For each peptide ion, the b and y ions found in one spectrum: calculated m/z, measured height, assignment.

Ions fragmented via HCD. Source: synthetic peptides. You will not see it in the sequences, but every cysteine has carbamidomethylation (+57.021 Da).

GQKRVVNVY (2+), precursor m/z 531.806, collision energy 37
[
182.081   3875 = y1
186.087   1167 = b2
281.150   1519 = y2
285.180   147 = b5++
334.714   800 = b6++
391.735   1776 = b7++
441.269   850 = b8++
470.283   1929 = b4
569.352   1470 = b5
668.420   3379 = b6
749.430   803 = y6
782.463   10000 = b7
877.525   1462 = y7
881.532   975 = b8
]

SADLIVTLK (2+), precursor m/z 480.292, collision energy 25
[
147.113   396 = y1
159.076   4756 = b2
260.197   317 = y2
274.103   3198 = b3
343.744   103 = y6++
361.245   1146 = y3
387.187   1072 = b4
401.258   109 = y7++
436.776   136 = y8++
460.313   2430 = y4
500.271   419 = b5
573.397   3940 = y5
599.340   142 = b6
686.481   2605 = y6
700.388   39 = b7
801.508   10000 = y7
872.545   553 = y8
]

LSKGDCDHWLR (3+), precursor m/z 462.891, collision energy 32
[
175.119   2952 = y1
201.123   833 = b2
288.203   2120 = y2
306.174   1404 = y4++
329.218   45 = b3
363.688   141 = y5++
386.240   55 = b4
443.703   2305 = y6++
474.282   4187 = y3
501.217   942 = y7++
529.727   10000 = y8++
550.235   77 = b9++
593.775   4451 = y9++
606.777   40 = b10++
611.341   3513 = y4
637.291   4980 = y10++
661.297   33 = b6
726.368   892 = y5
776.324   174 = b7
886.399   1174 = y6
913.383   109 = b8
1001.426   544 = y7
1058.447   3325 = y8
1099.463   152 = b9
]

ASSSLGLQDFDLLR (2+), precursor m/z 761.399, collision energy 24
[
159.076   366 = b2
175.119   942 = y1
246.108   104 = b3
288.203   570 = y2
333.140   695 = b4
401.287   662 = y3
446.225   1092 = b5
453.738   78 = y7++
503.246   510 = b6
510.280   121 = y8++
516.314   786 = y4
538.790   155 = y9++
595.332   1071 = y10++
616.330   753 = b7
638.848   767 = y11++
663.382   956 = y5
682.364   917 = y12++
725.880   263 = y13++
744.389   351 = b8
778.409   2698 = y6
859.416   226 = b9
906.468   4851 = y7
1006.484   89 = b10
1019.552   2185 = y8
1076.573   10000 = y9
1121.511   138 = b11
1189.658   1494 = y10
1234.595   87 = b12
1276.690   495 = y11
1347.679   88 = b13
1363.722   301 = y12
]

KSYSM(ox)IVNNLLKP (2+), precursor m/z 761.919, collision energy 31
[
116.071   2322 = y1
216.134   673 = b2
244.166   8196 = y2
527.255   5538 = b9++
583.797   3101 = b10++
613.265   725 = b5
704.387   817 = b12++
726.349   1574 = b6
825.417   3550 = b7
939.460   2079 = b8
1053.503   6262 = b9
1166.587   7134 = b10
1279.672   10000 = b11
]

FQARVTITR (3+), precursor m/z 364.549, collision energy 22
[
175.119   274 = y1
245.653   33 = y4++
252.140   154 = b4++
276.134   671 = b2
276.167   263 = y2
301.674   74 = b5++
347.171   62 = b3
352.198   142 = b6++
373.238   242 = y6++
389.251   416 = y3
408.756   10000 = y7++
472.785   7148 = y8++
490.298   443 = y4
503.272   196 = b4
589.367   148 = y5
602.341   61 = b5
703.389   80 = b6
]

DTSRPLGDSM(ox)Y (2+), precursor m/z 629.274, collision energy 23
[
182.081   10000 = y1
217.082   1396 = b2
329.117   2959 = y2
416.149   3296 = y3
460.215   4326 = b4
521.237   1333 = y9++
670.352   3096 = b6
727.373   1298 = b7
798.334   3347 = y7
842.400   3337 = b8
929.432   4021 = b9
1076.468   4307 = b10
]

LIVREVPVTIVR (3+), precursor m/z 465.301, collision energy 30
[
175.119   1356 = y1
227.175   994 = b2
244.663   84 = y4++
274.187   1117 = y2
306.197   532 = b5++
342.724   1854 = y6++
355.732   779 = b6++
387.271   1515 = y3
404.258   832 = b7++
482.345   269 = b4
488.319   10000 = y4
534.830   258 = y9++
584.364   6738 = y10++
587.388   2688 = y5
611.388   2852 = b5
640.906   1953 = y11++
684.440   4919 = y6
710.456   6597 = b6
906.577   626 = b8
912.551   79 = y8
]

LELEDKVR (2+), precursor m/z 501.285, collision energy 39
[
175.119   4326 = y1
243.134   6465 = b2
259.158   233 = y4++
274.187   1327 = y2
323.680   336 = y5++
356.218   111 = b3
380.222   894 = y6++
402.282   7129 = y3
444.743   142 = y7++
517.309   5571 = y4
646.352   6978 = y5
759.436   10000 = y6
888.479   4138 = y7
]

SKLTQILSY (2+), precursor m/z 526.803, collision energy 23
[
182.081   4795 = y1
216.134   981 = b2
269.113   10000 = y2
279.666   49 = b5++
329.218   331 = b3
336.208   375 = b6++
382.197   1571 = y3
392.750   715 = b7++
430.266   900 = b4
436.266   1232 = b8++
495.281   1000 = y4
558.325   1616 = b5
623.340   714 = y5
671.409   4150 = b6
724.388   288 = y6
784.493   8403 = b7
837.472   430 = y7
871.525   4333 = b8
965.567   40 = y8
]

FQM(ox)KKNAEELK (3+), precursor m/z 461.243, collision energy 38
[
147.113   10000 = y1
260.197   8047 = y2
276.134   4578 = b2
276.136   4578 = b4++
352.185   74 = y6++
389.239   1257 = y3
397.205   236 = b6++
416.232   535 = y7++
423.170   385 = b3
432.723   197 = b7++
480.280   905 = y8++
497.245   312 = b8++
518.282   1201 = y4
551.265   133 = b4
553.797   1048 = y9++
561.766   231 = b9++
589.319   1809 = y5
617.827   134 = y10++
679.360   76 = b5
703.362   2102 = y6
793.403   92 = b6
831.457   1638 = y7
]